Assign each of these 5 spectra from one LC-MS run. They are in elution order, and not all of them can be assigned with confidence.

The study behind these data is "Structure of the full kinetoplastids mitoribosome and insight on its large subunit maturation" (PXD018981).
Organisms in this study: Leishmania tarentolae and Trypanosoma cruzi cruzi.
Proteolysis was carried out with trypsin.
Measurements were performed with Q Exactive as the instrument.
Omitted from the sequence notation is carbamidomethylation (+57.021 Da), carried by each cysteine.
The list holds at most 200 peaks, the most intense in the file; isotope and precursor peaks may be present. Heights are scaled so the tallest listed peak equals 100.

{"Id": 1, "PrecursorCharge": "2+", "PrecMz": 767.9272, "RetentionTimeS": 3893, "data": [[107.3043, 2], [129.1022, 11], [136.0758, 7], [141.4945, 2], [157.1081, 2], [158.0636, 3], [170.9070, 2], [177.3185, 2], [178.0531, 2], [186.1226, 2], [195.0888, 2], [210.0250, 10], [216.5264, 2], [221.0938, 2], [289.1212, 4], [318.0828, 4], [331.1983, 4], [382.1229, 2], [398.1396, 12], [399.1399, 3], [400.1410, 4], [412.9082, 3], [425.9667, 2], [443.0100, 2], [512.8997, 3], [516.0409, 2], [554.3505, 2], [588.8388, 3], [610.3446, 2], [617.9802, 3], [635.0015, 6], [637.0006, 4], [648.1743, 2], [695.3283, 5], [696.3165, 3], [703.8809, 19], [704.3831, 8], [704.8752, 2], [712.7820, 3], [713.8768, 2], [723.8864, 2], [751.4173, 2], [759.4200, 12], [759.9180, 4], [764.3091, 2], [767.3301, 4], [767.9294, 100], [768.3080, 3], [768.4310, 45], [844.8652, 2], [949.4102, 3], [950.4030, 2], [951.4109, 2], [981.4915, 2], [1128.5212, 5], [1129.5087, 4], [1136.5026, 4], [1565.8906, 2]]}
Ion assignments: 331.1983 y3 | 981.4915 y8 | 554.3505 b4 | 129.1022 y1-H2O | 759.4200 p-NH3++ | 767.9294 p++ | 136.0758 imm(Y) | 759.9180 p-NH3++ iso1 | 768.4310 p++ iso1
Putative peptide: RQLRPYYNLPSK (60%); else something else (40%)
Observed mass: 1533.840 Da

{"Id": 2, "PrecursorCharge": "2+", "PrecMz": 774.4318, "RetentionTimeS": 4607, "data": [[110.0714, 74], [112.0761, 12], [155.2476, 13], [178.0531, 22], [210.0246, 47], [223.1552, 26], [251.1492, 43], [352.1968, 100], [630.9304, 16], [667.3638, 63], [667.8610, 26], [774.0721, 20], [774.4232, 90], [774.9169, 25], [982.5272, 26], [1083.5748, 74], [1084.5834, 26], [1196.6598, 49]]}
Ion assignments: 982.5272 y9 | 1083.5748 y10 | 1196.6598 y11 | 667.3638 y12++ | 352.1968 b3 | 774.4232 p++ | 223.1552 internal IH-CO | 251.1492 internal IH | 110.0714 imm(H) | 667.8610 y12++ iso1 | 1084.5834 y10 iso1
Putative peptide: TIHLTDIGLQTHAK (90%)
Observed mass: 1546.849 Da

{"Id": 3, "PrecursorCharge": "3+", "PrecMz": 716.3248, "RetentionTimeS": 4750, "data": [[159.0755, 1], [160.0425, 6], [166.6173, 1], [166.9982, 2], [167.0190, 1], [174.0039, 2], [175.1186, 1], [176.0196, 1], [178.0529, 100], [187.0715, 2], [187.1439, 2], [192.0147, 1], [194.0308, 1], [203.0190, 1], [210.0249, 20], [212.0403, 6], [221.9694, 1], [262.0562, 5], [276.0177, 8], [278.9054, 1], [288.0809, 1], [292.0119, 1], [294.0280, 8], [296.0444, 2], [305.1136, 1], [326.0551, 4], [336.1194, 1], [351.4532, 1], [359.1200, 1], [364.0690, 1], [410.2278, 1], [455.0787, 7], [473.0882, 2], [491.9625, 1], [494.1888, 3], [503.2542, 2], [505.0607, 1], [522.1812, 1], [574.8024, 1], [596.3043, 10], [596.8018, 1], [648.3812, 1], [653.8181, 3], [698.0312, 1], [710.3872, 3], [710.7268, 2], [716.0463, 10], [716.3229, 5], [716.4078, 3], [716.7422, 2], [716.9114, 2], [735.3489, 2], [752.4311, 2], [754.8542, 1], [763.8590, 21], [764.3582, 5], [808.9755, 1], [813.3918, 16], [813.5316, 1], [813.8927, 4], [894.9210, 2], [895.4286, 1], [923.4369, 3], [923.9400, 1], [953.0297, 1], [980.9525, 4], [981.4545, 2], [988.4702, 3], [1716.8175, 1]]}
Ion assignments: 175.1186 y1 | 503.2542 y7++ | 596.3043 y9++ | 653.8181 y10++ | 735.3489 y11++ | 763.8590 y12++ | 813.3918 y13++ | 894.9210 y14++ | 923.4369 y15++ | 980.9525 y16++ | 187.0715 b2 | 359.1200 b4 | 522.1812 b5 | 988.4702 y7-NH3 | 754.8542 y12-H2O++ | 159.0755 a2 | 494.1888 a5 | 716.3229 p+++ | 288.0809 internal DDG | 336.1194 internal DGY | 596.8018 y9++ iso1 | 764.3582 y12++ iso1 | 813.8927 y13++ iso1 | 895.4286 y14++ iso1 | 923.9400 y15++ iso1 | 981.4545 y16++ iso1
Putative peptide: ADDGYVGYDSVPYHRYNR (99%)
Observed mass: 2145.953 Da

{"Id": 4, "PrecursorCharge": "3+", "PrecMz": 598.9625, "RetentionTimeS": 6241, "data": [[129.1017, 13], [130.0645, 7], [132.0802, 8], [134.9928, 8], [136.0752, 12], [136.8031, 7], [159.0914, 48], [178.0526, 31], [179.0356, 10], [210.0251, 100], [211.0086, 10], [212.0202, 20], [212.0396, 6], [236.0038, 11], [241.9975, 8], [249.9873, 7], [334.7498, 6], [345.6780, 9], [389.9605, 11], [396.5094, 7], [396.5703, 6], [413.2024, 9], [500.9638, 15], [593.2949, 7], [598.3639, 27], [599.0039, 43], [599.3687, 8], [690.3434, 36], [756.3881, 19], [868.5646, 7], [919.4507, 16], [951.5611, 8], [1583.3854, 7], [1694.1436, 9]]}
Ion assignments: 593.2949 y5 | 690.3434 y6 | 345.6780 y6++ | 756.3881 b7 | 919.4507 b8 | 129.1017 y1-H2O | 413.2024 internal PSVE | 136.0752 imm(Y) | 159.0914 imm(W)
Putative peptide: KAQLGEEYWPSVEMK (90%)
Observed mass: 1793.866 Da

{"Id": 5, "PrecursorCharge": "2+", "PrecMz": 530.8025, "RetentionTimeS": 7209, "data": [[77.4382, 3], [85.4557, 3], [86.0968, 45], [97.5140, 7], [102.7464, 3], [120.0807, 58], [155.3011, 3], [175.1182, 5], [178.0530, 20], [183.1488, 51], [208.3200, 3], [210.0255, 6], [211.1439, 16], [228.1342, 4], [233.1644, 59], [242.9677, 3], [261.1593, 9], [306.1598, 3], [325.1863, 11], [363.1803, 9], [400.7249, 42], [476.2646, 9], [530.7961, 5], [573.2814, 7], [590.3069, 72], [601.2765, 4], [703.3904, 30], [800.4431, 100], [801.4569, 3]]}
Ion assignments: 175.1182 y1 | 306.1598 y2 | 363.1803 y3 | 476.2646 y4 | 590.3069 y5 | 703.3904 y6 | 800.4431 y7 | 400.7249 y7++ | 261.1593 b2 | 573.2814 y5-NH3 | 233.1644 a2 | 183.1488 internal PI-CO | 211.1439 internal PI | 228.1342 internal IN | 325.1863 internal PIN | 86.0968 imm(L/I) | 120.0807 imm(F)
Putative peptide: LFPINIGMR (99%)
Observed mass: 1059.590 Da